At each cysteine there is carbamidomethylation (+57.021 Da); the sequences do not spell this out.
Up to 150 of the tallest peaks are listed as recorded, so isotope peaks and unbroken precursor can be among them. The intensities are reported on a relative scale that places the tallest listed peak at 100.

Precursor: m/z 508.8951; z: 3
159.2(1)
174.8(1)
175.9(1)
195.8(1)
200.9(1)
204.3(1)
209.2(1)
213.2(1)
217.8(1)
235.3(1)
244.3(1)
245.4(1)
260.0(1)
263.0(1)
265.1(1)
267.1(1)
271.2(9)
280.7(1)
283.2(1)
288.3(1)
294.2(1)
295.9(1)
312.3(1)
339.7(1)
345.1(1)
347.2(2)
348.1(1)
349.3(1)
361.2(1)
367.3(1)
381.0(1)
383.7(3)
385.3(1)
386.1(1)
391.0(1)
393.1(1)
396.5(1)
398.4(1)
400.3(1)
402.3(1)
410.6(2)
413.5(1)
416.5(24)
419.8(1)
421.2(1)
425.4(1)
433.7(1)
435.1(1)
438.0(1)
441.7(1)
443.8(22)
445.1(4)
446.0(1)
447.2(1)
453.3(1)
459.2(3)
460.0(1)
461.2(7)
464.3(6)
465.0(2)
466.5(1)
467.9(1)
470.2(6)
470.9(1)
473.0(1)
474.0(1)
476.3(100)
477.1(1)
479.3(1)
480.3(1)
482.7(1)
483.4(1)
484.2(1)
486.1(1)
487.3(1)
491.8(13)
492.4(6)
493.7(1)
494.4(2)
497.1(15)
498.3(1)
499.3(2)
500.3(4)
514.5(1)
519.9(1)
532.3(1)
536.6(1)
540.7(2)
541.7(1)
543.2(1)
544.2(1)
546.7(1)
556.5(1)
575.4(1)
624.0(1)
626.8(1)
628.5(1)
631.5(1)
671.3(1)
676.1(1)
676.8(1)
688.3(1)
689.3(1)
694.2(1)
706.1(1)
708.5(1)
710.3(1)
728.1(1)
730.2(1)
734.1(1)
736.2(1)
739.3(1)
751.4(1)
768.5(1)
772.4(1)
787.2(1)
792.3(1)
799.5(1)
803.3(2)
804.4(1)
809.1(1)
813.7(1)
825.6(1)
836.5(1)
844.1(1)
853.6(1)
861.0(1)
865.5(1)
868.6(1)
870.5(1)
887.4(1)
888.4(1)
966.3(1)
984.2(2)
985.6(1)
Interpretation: EGTSTPSQVPAGGT[Phospho]R
Probability correct: 80%
Also possible: EGTSTPS[Phospho]QVPAGGTR 5%
The peaks do not settle the modification site.
Organism: Mus musculus
Neutral mass: 1523.663 Da
Ion assignments for the first candidate: 470.2 y4, 459.2 b5-NH3, 347.2 a4, 460.0 b5-NH3+i

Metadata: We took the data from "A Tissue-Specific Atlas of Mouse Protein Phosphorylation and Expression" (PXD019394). The sample derives from Mus musculus. Experimental condition: run type: fraction series; material: testis; extract: phosphopeptides, SCX-IMAC enrichment; fraction: 9. Digested with trypsin. Instrument = LTQ Orbitrap; fragmentation = CID. Fragment masses are of low resolution, good to about 0.5 m/z.